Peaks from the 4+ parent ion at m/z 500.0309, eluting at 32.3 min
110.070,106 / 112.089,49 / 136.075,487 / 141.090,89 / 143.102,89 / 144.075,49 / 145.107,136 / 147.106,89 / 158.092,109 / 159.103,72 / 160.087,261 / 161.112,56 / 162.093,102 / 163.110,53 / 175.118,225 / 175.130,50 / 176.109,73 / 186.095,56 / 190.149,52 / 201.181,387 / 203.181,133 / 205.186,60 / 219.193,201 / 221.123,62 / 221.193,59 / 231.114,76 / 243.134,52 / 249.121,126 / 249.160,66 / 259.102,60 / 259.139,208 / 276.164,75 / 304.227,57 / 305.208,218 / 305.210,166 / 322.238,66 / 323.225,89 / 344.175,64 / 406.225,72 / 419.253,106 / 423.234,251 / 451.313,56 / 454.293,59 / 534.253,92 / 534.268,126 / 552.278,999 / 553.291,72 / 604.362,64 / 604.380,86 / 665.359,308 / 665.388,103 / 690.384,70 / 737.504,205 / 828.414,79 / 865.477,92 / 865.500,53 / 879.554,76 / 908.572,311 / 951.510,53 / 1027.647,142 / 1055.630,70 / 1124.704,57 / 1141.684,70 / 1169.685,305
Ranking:
- (itraq8)-K(itraq8)GNFNYIEFTR | secure
Intensity explained: 51%
Backbone bonds with an ion: 9 of 10
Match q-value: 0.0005
Matched peaks: imm Y (136.075), y1-NH3 (158.092), y1 (175.118), int. IE (243.134), int. FT (249.121), y2-NH3 (259.139), y2 (276.164), whole tag (305.210), y3 (423.234), y4-H2O (534.268), y4 (552.278), y5 (665.359), b1 (737.504), y6 (828.414), b3 (908.572), a4 (1027.647), b4 (1055.630), a5 (1141.684), b5 (1169.685)

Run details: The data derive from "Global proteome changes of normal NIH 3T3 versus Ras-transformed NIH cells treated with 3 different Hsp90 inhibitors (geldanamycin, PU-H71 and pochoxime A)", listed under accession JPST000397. Organism(s): Mus musculus. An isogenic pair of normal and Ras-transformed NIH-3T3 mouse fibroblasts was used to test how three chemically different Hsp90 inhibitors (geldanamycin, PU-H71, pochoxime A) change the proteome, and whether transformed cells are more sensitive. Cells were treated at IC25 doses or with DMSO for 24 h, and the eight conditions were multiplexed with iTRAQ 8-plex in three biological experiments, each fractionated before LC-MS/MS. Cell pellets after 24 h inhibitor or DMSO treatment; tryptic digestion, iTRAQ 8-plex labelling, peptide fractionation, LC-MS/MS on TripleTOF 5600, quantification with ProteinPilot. Sample conditions: material: cultured fibroblast cells; time: 24 h treatment; medium: DMEM with 10% fetal bovine serum; mixed in run: normal NIH-3T3 and Ras-transformed NIH-3T3 cells treated with vehicle (DMSO), geldanamycin, PU-H71 or pochoxime A. The digest was prepared with trypsin. These spectra were measured on TripleTOF 5600.